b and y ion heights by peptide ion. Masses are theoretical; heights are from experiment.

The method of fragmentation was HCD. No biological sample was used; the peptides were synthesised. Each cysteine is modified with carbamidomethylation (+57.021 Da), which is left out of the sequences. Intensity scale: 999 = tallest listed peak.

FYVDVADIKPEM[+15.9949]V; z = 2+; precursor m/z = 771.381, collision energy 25
<peaks>
* 1231.624 , 456 = y11
* 1132.555 , 737 = y10
* 918.460 , 994 = y8
* 847.423 , 351 = y7
* 810.367 , 91 = b7
* 732.396 , 291 = y6
* 624.303 , 198 = b5
* 619.312 , 475 = y5
* 525.234 , 377 = b4
* 491.217 , 366 = y4
* 410.207 , 233 = b3
* 311.139 , 999 = b2
* 265.122 , 133 = y2
</peaks>

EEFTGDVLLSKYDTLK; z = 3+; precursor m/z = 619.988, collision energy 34
<peaks>
* 1452.794 , 13 = y13
* 1351.747 , 81 = y12
* 1294.725 , 22 = y11
* 1179.698 , 68 = y10
* 1080.630 , 440 = y9
* 967.546 , 778 = y8
* 864.956 , 16 = y15++
* 854.462 , 999 = y7
* 800.435 , 219 = y14++
* 767.430 , 244 = y6
* 726.901 , 735 = y13++
* 679.257 , 9 = b6
* 676.377 , 911 = y12++
* 647.866 , 171 = y11++
* 639.335 , 381 = y5
* 590.353 , 292 = y10++
* 540.819 , 261 = y9++
* 484.277 , 175 = y8++
* 476.271 , 180 = y4
* 427.735 , 103 = y7++
* 406.161 , 34 = b3
* 384.219 , 28 = y6++
* 361.245 , 332 = y3
* 260.197 , 159 = y2
* 259.092 , 441 = b2
* 147.113 , 429 = y1
</peaks>

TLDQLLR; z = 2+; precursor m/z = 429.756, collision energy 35
<peaks>
* 757.457 , 98 = y6
* 644.373 , 999 = y5
* 529.346 , 335 = y4
* 401.287 , 63 = y3
* 288.203 , 131 = y2
* 215.139 , 169 = b2
* 175.119 , 359 = y1
</peaks>

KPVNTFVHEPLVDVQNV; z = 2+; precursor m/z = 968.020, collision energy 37
<peaks>
* 1476.785 , 116 = b13
* 1361.758 , 75 = b12
* 1262.689 , 120 = b11
* 1149.605 , 46 = b10
* 1149.590 , 46 = y10
* 1052.552 , 999 = b9
* 923.510 , 525 = b8
* 883.488 , 49 = y8
* 788.430 , 75 = b14++
* 786.451 , 642 = b7
* 738.896 , 633 = b13++
* 698.367 , 69 = y12++
* 687.382 , 254 = b6
* 681.382 , 130 = b12++
* 631.848 , 450 = b11++
* 575.306 , 759 = b10++
* 575.299 , 759 = y10++
* 540.314 , 107 = b5
* 526.780 , 731 = b9++
* 462.259 , 426 = b8++
* 439.266 , 59 = b4
* 360.188 , 80 = y3
* 325.223 , 218 = b3
* 232.129 , 259 = y2
* 226.155 , 204 = b2
* 118.086 , 112 = y1
</peaks>

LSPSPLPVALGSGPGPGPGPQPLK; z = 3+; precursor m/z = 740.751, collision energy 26
<peaks>
* 1245.659 , 213 = y14
* 1188.637 , 71 = y13
* 1176.662 , 119 = b13
* 1101.605 , 158 = y12
* 1044.584 , 382 = y11
* 1010.565 , 108 = y22++
* 975.587 , 117 = b10
* 947.531 , 193 = y10
* 890.509 , 366 = y9
* 862.503 , 204 = b9
* 813.454 , 478 = y18++
* 793.457 , 144 = y8
* 791.466 , 110 = b8
* 736.435 , 210 = y7
* 715.394 , 105 = y16++
* 679.875 , 193 = y15++
* 623.333 , 373 = y14++
* 595.345 , 208 = b6
* 594.822 , 130 = y13++
* 551.306 , 356 = y12++
* 522.795 , 999 = y11++
* 482.261 , 67 = b5
* 445.758 , 403 = y9++
* 385.208 , 75 = b4
* 368.721 , 98 = y7++
* 357.250 , 247 = y3
* 298.176 , 60 = b3
* 201.123 , 152 = b2
* 147.113 , 164 = y1
</peaks>

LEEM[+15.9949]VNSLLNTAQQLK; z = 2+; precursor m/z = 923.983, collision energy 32
<peaks>
* 1328.753 , 564 = y12
* 1229.685 , 999 = y11
* 1115.642 , 727 = y10
* 1028.610 , 400 = y9
* 915.526 , 922 = y8
* 802.442 , 873 = y7
* 587.351 , 420 = y5
* 519.212 , 497 = b4
* 372.177 , 640 = b3
* 260.197 , 558 = y2
* 243.134 , 727 = b2
* 147.113 , 604 = y1
</peaks>

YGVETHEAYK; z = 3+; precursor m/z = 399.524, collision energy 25
<peaks>
* 887.389 , 61 = b8
* 877.405 , 179 = y7
* 748.362 , 143 = y6
* 647.315 , 82 = y5
* 517.251 , 999 = y9++
* 510.256 , 76 = y4
* 488.740 , 240 = y8++
* 439.206 , 206 = y7++
* 408.680 , 13 = b7++
* 381.213 , 38 = y3
* 374.685 , 127 = y6++
* 324.161 , 36 = y5++
* 320.160 , 12 = b3
* 310.176 , 43 = y2
* 221.092 , 120 = b2
* 147.113 , 123 = y1
</peaks>

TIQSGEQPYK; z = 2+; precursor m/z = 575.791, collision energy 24
<peaks>
* 1049.526 , 6 = y9
* 1004.468 , 16 = b9
* 936.442 , 999 = y8
* 841.405 , 4 = b8
* 808.384 , 609 = y7
* 744.352 , 35 = b7
* 721.352 , 197 = y6
* 664.330 , 32 = y5
* 616.294 , 19 = b6
* 535.287 , 74 = y4
* 525.267 , 77 = y9++
* 487.251 , 9 = b5
* 468.725 , 849 = y8++
* 430.230 , 56 = b4
* 407.229 , 290 = y3
* 404.695 , 2 = y7++
* 361.179 , 8 = y6++
* 343.198 , 241 = b3
* 310.176 , 20 = y2
* 215.139 , 644 = b2
* 147.113 , 69 = y1
</peaks>

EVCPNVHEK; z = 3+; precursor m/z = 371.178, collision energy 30
<peaks>
* 723.378 , 297 = y6
* 626.326 , 547 = y5
* 512.283 , 167 = y4
* 442.208 , 243 = y7++
* 413.214 , 470 = y3
* 362.193 , 999 = y6++
* 276.155 , 161 = y2
* 147.113 , 262 = y1
</peaks>

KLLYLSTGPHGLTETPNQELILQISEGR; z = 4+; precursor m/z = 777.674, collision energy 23
<peaks>
* 1285.711 , 16 = y11
* 1274.194 , 68 = b23++
* 1210.165 , 85 = b22++
* 1157.652 , 96 = y10
* 1153.623 , 240 = b21++
* 1145.095 , 43 = y21++
* 1097.081 , 634 = b20++
* 1040.539 , 685 = b19++
* 1028.610 , 233 = y9
* 976.018 , 196 = b18++
* 915.526 , 525 = y8
* 911.989 , 233 = b17++
* 887.493 , 57 = b24+++
* 854.967 , 15 = b16++
* 849.799 , 24 = b23+++
* 807.113 , 44 = b22+++
* 806.441 , 890 = b15++
* 802.442 , 999 = y7
* 799.431 , 11 = y14++
* 769.418 , 162 = b21+++
* 763.733 , 26 = y21+++
* 755.917 , 160 = b14++
* 748.907 , 60 = y13++
* 731.723 , 250 = b20+++
* 694.029 , 788 = b19+++
* 691.396 , 13 = b13++
* 689.358 , 804 = y6
* 651.014 , 261 = b18+++
* 643.359 , 24 = y11++
* 640.872 , 32 = b12++
* 631.418 , 23 = b5
* 608.328 , 56 = b17+++
* 584.330 , 17 = b11++
* 561.299 , 515 = y5
* 555.819 , 14 = b10++
* 537.963 , 15 = b15+++
* 514.809 , 33 = y9++
* 458.267 , 29 = y8++
* 448.215 , 612 = y4
* 401.725 , 103 = y7++
* 361.183 , 233 = y3
* 345.182 , 45 = y6++
* 242.186 , 13 = b2
* 232.140 , 205 = y2
* 175.119 , 42 = y1
</peaks>